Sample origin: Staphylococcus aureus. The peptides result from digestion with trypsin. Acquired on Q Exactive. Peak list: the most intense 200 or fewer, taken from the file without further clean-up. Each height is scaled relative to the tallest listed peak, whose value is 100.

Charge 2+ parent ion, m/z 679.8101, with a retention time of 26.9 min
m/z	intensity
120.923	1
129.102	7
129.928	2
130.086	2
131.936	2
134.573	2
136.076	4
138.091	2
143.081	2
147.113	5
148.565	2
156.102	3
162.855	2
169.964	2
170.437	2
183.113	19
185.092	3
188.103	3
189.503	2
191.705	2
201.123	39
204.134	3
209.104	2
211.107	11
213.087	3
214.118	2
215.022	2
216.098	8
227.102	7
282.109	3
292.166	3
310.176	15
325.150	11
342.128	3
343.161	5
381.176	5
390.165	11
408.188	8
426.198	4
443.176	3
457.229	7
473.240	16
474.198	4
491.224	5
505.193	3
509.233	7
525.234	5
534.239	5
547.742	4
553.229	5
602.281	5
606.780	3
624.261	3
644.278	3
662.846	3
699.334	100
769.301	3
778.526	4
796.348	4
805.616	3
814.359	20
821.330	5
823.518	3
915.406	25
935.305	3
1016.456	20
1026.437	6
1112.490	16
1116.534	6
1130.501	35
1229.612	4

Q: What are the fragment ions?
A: 129.102 -> y1-18; 130.086 -> y1-17; 136.076 -> immonium Y; 147.113 -> y1; 185.092 -> DP-28 internal; 188.103 -> NT-28 internal; 201.123 -> a2; 211.107 -> b2-18; 213.087 -> DP internal; 214.118 -> VN internal; 216.098 -> NT internal; 227.102 -> PE internal; 292.166 -> y2-18; 310.176 -> y2; 325.150 -> b3-18; 342.128 -> DPE internal; 343.161 -> b3; 390.165 -> PEY internal; 426.198 -> b4-18; 443.176 -> TDPE internal; 473.240 -> y3; 505.193 -> DPEY internal; 553.229 -> PEYY internal; 602.281 -> y4; 606.780 -> y10-17^2+; 699.334 -> y5; 796.348 -> y6-18; 814.359 -> y6; 915.406 -> y7; 1016.456 -> y8; 1112.490 -> y9-18; 1130.501 -> y9

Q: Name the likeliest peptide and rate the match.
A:
* EVNTTDPEYYK | 99%

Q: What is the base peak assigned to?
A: What appears at m/z 699.334 is y5, namely the last 5 residues (PEYYK), charge 1+.

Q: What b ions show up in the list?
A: b3.

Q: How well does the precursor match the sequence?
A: The m/z calculates to 679.8092, so the error is +1.4 ppm.